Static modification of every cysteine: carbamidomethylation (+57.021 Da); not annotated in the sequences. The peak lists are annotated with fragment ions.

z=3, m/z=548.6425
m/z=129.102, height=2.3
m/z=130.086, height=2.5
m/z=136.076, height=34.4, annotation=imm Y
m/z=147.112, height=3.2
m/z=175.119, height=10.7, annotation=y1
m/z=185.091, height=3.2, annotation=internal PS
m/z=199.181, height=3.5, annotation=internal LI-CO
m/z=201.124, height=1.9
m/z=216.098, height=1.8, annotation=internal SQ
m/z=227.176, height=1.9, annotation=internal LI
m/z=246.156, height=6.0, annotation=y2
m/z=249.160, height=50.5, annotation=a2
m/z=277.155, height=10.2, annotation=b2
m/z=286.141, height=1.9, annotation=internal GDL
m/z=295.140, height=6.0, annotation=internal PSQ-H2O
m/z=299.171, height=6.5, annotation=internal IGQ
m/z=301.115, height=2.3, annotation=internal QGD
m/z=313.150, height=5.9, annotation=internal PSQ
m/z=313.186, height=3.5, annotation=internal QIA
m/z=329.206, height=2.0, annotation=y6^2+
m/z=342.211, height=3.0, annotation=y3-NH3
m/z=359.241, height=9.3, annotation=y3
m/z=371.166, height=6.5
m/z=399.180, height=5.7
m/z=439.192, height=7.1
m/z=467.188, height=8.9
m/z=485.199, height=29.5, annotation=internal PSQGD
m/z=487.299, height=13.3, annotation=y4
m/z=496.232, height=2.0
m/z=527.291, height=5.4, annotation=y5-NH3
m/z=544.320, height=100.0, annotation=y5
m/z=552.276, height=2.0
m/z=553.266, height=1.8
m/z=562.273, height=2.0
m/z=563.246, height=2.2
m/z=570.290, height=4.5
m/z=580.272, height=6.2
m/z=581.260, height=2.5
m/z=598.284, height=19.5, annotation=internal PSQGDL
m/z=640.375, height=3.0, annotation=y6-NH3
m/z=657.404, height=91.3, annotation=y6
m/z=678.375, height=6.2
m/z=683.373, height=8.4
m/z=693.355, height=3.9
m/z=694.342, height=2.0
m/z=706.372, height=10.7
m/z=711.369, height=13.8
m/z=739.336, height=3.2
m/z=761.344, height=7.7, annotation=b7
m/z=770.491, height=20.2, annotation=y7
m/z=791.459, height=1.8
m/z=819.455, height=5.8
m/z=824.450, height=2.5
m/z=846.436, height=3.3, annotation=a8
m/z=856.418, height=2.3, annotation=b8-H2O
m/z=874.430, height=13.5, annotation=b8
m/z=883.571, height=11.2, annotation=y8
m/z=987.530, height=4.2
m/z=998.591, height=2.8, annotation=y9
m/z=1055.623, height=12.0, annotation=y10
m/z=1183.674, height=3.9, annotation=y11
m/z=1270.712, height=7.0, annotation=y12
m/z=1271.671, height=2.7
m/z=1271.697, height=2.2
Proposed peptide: YIPSQGDLIIGQIAR
Match confidence: secure
Error: +0.9 ppm
Share of listed intensity explained: 80%
Bond coverage: 13 of 14
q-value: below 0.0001
Source protein: Ribosomal RNA-processing protein 40 (SMACR_01369, A0A8S8ZQW7)
Protein positions: 68-82
Taxon: Sordaria macrospora
Residues whose order the peaks leave open: Y1-I2

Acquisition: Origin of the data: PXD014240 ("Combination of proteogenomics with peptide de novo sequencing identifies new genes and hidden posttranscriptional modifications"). The sample was prepared from Sordaria macrospora. Conditions of this sample: strain: R19027 (wild type); genotype: wild type; genome: PRJNA391581; material: mycelium; time: 7 days; medium: BMM liquid medium; method: trypsin digestion, pH 8. Digestion of the proteins employed trypsin.